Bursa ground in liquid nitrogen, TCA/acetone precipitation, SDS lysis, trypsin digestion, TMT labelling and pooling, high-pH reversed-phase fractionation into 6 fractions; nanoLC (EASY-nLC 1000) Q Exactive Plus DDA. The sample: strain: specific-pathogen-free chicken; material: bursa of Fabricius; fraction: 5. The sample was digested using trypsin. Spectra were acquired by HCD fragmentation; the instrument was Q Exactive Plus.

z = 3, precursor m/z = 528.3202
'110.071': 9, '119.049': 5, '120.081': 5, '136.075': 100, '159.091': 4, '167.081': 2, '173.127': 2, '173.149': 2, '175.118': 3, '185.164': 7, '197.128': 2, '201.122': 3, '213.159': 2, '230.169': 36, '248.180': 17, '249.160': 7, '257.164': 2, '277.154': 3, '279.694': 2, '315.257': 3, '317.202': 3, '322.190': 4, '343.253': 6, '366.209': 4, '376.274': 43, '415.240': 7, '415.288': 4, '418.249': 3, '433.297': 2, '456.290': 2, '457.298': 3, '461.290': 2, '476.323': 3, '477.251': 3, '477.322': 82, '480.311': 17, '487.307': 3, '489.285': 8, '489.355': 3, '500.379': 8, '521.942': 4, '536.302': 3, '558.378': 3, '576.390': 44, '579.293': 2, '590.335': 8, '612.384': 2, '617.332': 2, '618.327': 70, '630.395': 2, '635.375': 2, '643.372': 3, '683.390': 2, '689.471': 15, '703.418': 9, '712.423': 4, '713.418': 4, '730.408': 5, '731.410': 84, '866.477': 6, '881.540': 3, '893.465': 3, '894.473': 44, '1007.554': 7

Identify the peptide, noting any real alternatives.
(+229.16)-STAELYLVTK(+229.16)
Probability correct: 99%
Close rivals: none close

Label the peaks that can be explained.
[(376.274, "y1 +K(+229.16)"), (477.322, "y2 +T"), (576.390, "y3 +V"), (689.471, "y4 +L"), (317.202, "b1 +(+229.16)-S"), (418.249, "b2 +T"), (489.285, "b3 +A"), (618.327, "b4 +E"), (731.410, "b5 +L"), (894.473, "b6 +Y"), (1007.554, "b7 +L"), (558.378, "y3-H2O"), (279.694, "y3-H2O++"), (461.290, "a3"), (590.335, "a4"), (703.418, "a5"), (866.477, "a6"), (173.127, "internal VT-CO"), (185.164, "internal LV-CO"), (201.122, "internal VT"), (213.159, "internal LV"), (249.160, "internal LY-CO"), (277.154, "internal LY"), (136.075, "immonium Y"), (230.169, "cleaved tag")]

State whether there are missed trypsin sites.
Count: 0.

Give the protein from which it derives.
Titin (A0A8V0ZUU8), residues 9311 to 9320; it is shared, with other genes numbering 11.